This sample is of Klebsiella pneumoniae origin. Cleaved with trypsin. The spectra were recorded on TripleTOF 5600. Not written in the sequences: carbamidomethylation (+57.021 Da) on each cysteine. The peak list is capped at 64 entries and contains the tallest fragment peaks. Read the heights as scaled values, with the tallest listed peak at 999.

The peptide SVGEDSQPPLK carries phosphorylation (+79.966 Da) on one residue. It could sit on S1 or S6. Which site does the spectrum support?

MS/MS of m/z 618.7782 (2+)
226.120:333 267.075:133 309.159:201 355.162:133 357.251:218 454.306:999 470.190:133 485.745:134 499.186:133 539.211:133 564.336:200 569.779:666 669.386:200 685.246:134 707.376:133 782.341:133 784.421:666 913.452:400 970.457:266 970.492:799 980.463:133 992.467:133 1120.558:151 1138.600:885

Site = S1; peptide = S[Phospho]VGEDSQPPLK. The evidence from y7 at 784.421, y8 at 913.452 and y9 at 970.492 fits S1 and not S6.

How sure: secure, 99%
Fragment assignments:
- 357.25: y3
- 454.31: y4
- 669.39: y6
- 784.42: y7
- 913.45: y8
- 970.49: y9
- 485.75: y9^2
- 267.08: b2
- 226.12: b3-98
- 355.16: b4-98
- 470.19: b5-98
- 782.34: b8-98
- 992.47: b10-98